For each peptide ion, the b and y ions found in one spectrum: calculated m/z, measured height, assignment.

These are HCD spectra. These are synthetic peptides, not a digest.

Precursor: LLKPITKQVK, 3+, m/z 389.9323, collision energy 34
147.113 23 y1
227.175 9 b2
246.181 7 y2
302.195 4 y5++
358.737 2 y6++
374.240 12 y3
407.263 86 y7++
452.323 2 b4
471.311 37 y8++
502.335 14 y4
527.853 5 y9++
565.407 2 b5
603.382 44 y5
716.466 19 y6
813.519 100 y7

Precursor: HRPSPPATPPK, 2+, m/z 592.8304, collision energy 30
244.166 14 y2
294.167 17 b2
341.218 100 y3
422.725 6 b8++
471.251 6 b9++
707.409 5 y7
743.395 13 b7
844.442 55 b8
891.493 19 y9

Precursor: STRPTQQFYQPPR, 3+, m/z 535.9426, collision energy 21
185.116 17 y3++
330.677 15 y5++
336.177 22 b6++
345.188 15 b3
369.224 100 y3
400.206 69 b7++
404.211 11 y6++
468.240 8 y7++
473.741 70 b8++
497.283 65 y4
555.272 43 b9++
619.302 23 b10++
631.320 8 y10++
660.346 86 y5
671.347 23 b6
709.370 8 y11++
799.406 32 b7
807.415 44 y6
935.473 16 y7
946.474 20 b8
1109.537 6 b9
1237.596 6 b10

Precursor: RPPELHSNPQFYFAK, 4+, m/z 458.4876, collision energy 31
147.113 25 y1
183.113 3 y3++
218.150 27 y2
254.161 7 b2
264.644 2 y4++
338.179 2 y5++
343.514 8 b9+++
365.218 39 y3
365.703 22 b6++
409.219 16 b7++
435.223 6 b11+++
450.734 7 y7++
451.231 8 y11+++
466.241 100 b8++
480.257 13 b4
514.767 21 b9++
528.282 34 y4
578.797 18 b10++
593.341 17 b5
652.331 3 b11++
675.350 44 y5
676.343 17 y11++
730.399 10 b6
803.409 5 y6
817.432 2 b7
931.474 18 b8

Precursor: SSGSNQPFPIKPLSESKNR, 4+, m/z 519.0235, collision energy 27
175.071 31 b2
175.119 1 y1
232.093 2 b3
252.648 8 y4++
289.162 1 y2
319.125 3 b4
353.537 1 y9+++
360.685 1 y6++
417.257 1 y3
423.582 12 y11+++
433.168 2 b5
465.754 10 y8++
472.605 2 y12+++
504.289 3 y4
504.956 28 y13+++
529.801 13 y9++
547.642 3 y14+++
561.226 11 b6
585.656 8 y15+++
586.343 6 y10++
614.667 9 y16+++
633.674 52 y17+++
634.870 100 y11++
658.279 5 b7
662.685 8 y18+++
708.404 11 y12++
720.363 3 y6
756.930 79 y13++
805.348 1 b8
820.960 2 y14++
833.448 1 y7
877.981 1 y15++
930.500 14 y8
1058.595 1 y9
1268.732 1 y11

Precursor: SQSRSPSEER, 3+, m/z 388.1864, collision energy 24
175.119 7 y1
216.098 10 b2
304.162 8 y2
309.148 3 y5++
430.715 5 y7++
433.204 6 y3
474.231 100 y8++
520.236 7 y4
538.260 12 y9++
617.289 3 y5
704.321 3 y6